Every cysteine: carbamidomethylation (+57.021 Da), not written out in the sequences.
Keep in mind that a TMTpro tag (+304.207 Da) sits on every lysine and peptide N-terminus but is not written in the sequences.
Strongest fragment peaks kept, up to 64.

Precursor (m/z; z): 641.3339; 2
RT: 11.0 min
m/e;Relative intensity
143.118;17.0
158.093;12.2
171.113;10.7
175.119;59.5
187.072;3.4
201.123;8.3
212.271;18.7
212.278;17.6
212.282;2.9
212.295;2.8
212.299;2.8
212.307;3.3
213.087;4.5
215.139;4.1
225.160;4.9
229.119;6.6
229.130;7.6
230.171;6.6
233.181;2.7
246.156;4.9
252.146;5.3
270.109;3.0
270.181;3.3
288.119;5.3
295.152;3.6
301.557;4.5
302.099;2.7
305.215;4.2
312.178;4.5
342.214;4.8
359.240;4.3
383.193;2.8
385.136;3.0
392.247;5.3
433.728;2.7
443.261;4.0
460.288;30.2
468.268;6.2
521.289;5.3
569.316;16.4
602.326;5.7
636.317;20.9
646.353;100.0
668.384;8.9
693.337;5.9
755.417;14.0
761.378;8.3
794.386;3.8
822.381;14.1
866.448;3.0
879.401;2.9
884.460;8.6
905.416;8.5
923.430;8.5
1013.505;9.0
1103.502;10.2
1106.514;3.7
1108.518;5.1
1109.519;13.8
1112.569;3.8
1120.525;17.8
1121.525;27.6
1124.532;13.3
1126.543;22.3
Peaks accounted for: y1 = 175.12, y2 = 246.16, y3 = 359.24, y4 = 460.29, y6 = 646.35, y7 = 761.38, b1 = 392.25, b2 = 521.29, b3 = 636.32, b4 = 693.34, b5 = 822.38, b6 = 923.43, y1-NH3 = 158.09, y2-NH3 = 229.13, y3-NH3 = 342.21, y4-NH3 = 443.26, b6-H2O = 905.42, a5 = 794.39, GE internal = 187.07, TL internal = 215.14, GET-H2O internal = 270.11, GET internal = 288.12, EDG internal = 302.10, intact tag = 305.22
Proposed peptide: SEDGETLAR
Certainty: secure
Lower-ranked matches: none
Modified residues: only the fixed ones | Chemical formula: C46[13C]7H89N13[15N]2O21 | Calculated monoisotopic mass: 1280.6533 Da | Share of listed intensity explained: 50% | Bond coverage: 8 of 8 | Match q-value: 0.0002 | Organism: Rattus norvegicus | Order taken from the database: none

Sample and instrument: The material is from Rattus norvegicus. The sample: material: whole brain. Enzyme: trypsin. The fragmentation method was HCD, and the measurements were made on Orbitrap Fusion.